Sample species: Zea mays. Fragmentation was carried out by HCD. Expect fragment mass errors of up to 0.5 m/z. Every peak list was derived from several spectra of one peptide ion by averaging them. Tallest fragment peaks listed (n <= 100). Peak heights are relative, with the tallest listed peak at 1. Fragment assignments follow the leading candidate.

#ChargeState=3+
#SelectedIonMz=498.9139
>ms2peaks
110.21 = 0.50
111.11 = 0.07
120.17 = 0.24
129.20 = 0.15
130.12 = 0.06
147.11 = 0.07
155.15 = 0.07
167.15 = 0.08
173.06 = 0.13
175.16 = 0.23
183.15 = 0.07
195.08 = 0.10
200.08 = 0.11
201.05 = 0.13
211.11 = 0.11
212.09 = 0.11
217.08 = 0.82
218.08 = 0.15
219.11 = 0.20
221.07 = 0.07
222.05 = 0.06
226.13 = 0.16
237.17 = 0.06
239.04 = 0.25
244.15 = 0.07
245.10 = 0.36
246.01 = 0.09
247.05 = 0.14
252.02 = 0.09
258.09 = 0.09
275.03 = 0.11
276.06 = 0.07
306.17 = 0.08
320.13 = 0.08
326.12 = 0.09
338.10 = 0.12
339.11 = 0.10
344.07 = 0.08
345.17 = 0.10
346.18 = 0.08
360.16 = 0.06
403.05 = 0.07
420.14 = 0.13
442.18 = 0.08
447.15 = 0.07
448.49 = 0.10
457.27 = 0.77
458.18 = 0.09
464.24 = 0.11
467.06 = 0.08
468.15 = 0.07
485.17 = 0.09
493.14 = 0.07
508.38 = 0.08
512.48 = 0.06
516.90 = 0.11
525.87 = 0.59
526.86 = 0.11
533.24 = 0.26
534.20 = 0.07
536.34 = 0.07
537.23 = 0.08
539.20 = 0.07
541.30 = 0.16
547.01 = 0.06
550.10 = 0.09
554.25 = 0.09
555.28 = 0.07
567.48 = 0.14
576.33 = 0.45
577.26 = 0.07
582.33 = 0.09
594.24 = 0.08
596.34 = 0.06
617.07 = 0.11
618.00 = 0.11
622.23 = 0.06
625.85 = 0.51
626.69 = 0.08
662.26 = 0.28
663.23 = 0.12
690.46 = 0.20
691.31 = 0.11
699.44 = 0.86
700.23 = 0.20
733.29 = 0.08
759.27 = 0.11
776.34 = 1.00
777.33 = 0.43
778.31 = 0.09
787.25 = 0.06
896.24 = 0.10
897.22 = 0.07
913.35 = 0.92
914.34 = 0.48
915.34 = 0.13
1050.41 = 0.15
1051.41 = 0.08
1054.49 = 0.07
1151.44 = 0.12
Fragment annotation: 110.21 [imm H]; 120.17 [imm F]; 175.16 [y1]; 217.08 [a2]; 245.10 [b2]; 306.17 [y2]; 326.12 [b3-H2O]; 344.07 [b3]; 360.16 [b6^2]; 403.05 [y3-NH3]; 420.14 [y3]; 457.27 [y7^2]; 525.87 [y8^2]; 533.24 [y4]; 534.20 [y4 13C]; 554.25 [a5]; 576.33 [y9^2]; 582.33 [b5]; 625.85 [y10^2]; 662.26 [y5]; 663.23 [y5 13C]; 699.44 [y11^2]; 759.27 [y6-NH3]; 776.34 [y6]; 777.33 [y6 13C]; 913.35 [y7]; 914.34 [y7 13C]; 1050.41 [y8]; 1051.41 [y8 13C]; 1151.44 [y9]
Ranking:
#1 PFVTHHNELNMR - secure
PTMs: none; Chemical formula: C65H99N21O18S; Monoisotopic mass: 1493.7198 Da; Explained intensity: 59%; Bond coverage: 11 of 11